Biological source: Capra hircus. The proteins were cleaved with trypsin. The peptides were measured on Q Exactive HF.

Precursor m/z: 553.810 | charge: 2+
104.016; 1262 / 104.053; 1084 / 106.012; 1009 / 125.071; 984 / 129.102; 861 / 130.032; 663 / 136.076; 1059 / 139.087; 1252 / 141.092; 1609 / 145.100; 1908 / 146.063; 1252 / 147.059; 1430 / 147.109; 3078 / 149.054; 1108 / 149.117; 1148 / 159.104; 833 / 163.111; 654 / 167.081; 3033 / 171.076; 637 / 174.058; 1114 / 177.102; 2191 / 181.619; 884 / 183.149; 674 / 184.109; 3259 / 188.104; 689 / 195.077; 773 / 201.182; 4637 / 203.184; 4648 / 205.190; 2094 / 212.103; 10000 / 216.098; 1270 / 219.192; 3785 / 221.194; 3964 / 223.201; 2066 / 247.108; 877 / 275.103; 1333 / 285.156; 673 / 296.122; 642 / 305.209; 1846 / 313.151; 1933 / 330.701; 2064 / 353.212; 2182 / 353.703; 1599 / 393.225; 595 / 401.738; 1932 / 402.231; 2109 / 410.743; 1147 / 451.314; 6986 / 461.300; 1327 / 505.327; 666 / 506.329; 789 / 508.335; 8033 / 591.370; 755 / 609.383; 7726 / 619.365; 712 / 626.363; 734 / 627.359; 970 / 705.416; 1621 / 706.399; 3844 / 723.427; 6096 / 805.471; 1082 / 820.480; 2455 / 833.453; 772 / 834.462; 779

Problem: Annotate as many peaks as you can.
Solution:
451.31 y1+ +K(itraq8)
508.34 y2+ +G
609.38 y3+ +T
723.43 y4+ +N
820.48 y5+ +P
410.74 y5++
174.06 b1+ +(ac)-M
591.37 y3-H2O+
705.42 y4-H2O+
706.40 y4-NH3+
353.21 y4-H2O++
353.70 y4-NH3++
401.74 y5-H2O++
402.23 y5-NH3++
146.06 a1+
313.15 int PNT
104.05 immonium M
305.21 tag ion

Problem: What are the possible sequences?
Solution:
* (ac)-MLPNTGK(itraq8) (very strong)

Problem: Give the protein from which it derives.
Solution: Hydroxysteroid dehydrogenase-like protein 2 (A0A8C2PPB6), residues 1 to 7; number of other genes with the same peptide: 5.

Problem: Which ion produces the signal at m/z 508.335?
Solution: The m/z 508.335 peak is y2+, meaning the last 2 residues (GK), charge 1+.

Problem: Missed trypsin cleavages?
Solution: Zero.